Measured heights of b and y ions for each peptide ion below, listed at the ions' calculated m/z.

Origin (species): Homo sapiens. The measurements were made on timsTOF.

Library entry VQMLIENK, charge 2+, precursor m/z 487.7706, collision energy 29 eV
228.134 (590) <b2>
390.198 (1000) <y3>
472.259 (468) <b4>
503.282 (372) <y4>
616.366 (295) <y5>
747.407 (615) <y6>
875.466 (327) <y7>

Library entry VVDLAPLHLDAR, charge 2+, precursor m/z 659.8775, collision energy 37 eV
246.156 (208) <y2>
314.171 (498) <b3>
361.183 (83) <y3>
427.255 (245) <b4>
474.267 (157) <y4>
498.292 (170) <b5>
595.345 (215) <b6>
611.326 (282) <y5>
724.410 (172) <y6>
821.463 (1000) <y7>
892.500 (132) <y8>
958.572 (182) <b9>
1005.584 (260) <y9>
1120.611 (162) <y10>
1219.679 (45) <y11>

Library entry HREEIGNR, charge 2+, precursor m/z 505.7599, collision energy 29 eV
294.167 (979) <b2>
423.210 (766) <b3>
459.267 (1000) <y4>
552.253 (873) <b4>
588.310 (798) <y5>
717.353 (564) <y6>
722.358 (564) <b6>
836.401 (724) <b7>

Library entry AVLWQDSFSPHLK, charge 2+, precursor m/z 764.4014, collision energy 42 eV
284.197 (871) <b3>
470.276 (871) <b4>
494.309 (1000) <y4>
581.341 (709) <y5>
713.362 (559) <b6>
728.409 (473) <y6>
815.441 (376) <y7>
930.468 (979) <y8>
1058.526 (656) <y9>
1244.606 (656) <y10>

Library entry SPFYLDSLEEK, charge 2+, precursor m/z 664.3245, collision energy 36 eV
276.155 (459) <y2>
332.160 (481) <b3>
405.198 (481) <y3>
495.224 (262) <b4>
518.282 (284) <y4>
605.314 (481) <y5>
720.341 (847) <y6>
723.335 (333) <b6>
810.367 (224) <b7>
833.425 (295) <y7>
996.488 (1000) <y8>
1143.557 (175) <y9>
1181.536 (240) <b10>
1240.610 (60) <y10>

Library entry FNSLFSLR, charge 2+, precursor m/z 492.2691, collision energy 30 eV
375.235 (726) <y3>
522.303 (1000) <y4>
635.388 (385) <y5>
722.420 (304) <y6>
836.462 (852) <y7>

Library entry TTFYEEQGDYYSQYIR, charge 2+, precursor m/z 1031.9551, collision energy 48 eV
288.203 (552) <y2>
513.234 (543) <b4>
642.277 (681) <b5>
666.357 (776) <y5>
771.320 (819) <b6>
829.420 (1000) <y6>
899.378 (198) <b7>
1107.510 (440) <y8>
1164.532 (293) <y9>
1421.633 (457) <y11>

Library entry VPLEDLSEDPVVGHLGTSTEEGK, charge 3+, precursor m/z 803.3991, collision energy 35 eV
333.177 (562) <y3>
439.255 (479) <b4>
554.282 (500) <b5>
607.804 (431) <y12^2+>
650.299 (671) <y6>
667.366 (308) <b6>
705.865 (733) <y14^2+>
763.378 (479) <y15^2+>
800.914 (479) <b15^2+>
808.368 (322) <y8>
827.900 (630) <y16^2+>
829.425 (294) <b16^2+>
871.416 (644) <y17^2+>
879.949 (438) <b17^2+>
921.452 (849) <y9>
923.465 (370) <b18^2+>
927.958 (329) <y18^2+>
973.989 (623) <b19^2+>
985.471 (1000) <y19^2+>
998.468 (343) <b9>
1049.992 (397) <y20^2+>
1058.511 (500) <y10>
1095.520 (445) <b10>
1103.031 (459) <b21^2+>
1106.534 (158) <y21^2+>
1115.533 (82) <y11>
1194.589 (301) <b11>
1525.749 (349) <y15>

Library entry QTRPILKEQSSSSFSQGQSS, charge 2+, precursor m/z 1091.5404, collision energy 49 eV
386.215 (1000) <b3>
506.221 (682) <y5>
593.253 (309) <y6>
596.352 (345) <b5>
709.436 (573) <b6>
837.531 (364) <b7>
914.385 (391) <y9>
966.573 (282) <b8>
1094.632 (191) <b9>

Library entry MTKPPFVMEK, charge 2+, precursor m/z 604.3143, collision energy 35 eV
458.243 (148) <b4>
653.333 (164) <y5>
750.385 (1000) <y6>
801.433 (853) <b7>
847.438 (951) <y7>

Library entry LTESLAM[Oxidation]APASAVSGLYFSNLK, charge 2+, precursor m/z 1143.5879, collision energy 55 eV
461.272 (438) <y4>
544.298 (495) <b5>
608.340 (467) <y5>
615.335 (609) <b6>
762.370 (810) <b7>
771.404 (905) <y6>
833.407 (200) <b8>
884.488 (1000) <y7>
1453.769 (200) <y14>

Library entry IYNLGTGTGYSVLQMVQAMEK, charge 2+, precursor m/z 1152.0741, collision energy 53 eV
276.155 (640) <y2>
478.233 (1000) <y4>
504.282 (312) <b4>
561.303 (312) <b5>
719.372 (544) <b7>
820.420 (568) <b8>
836.400 (464) <y7>
964.459 (472) <y8>

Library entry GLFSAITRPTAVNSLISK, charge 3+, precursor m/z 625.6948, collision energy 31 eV
405.213 (383) <b4>
593.351 (413) <y11^2+>
643.875 (316) <y12^2+>
661.388 (357) <y6>
700.417 (883) <y13^2+>
735.936 (566) <y14^2+>
779.452 (1000) <y15^2+>
852.986 (638) <y16^2+>
1029.594 (128) <y10>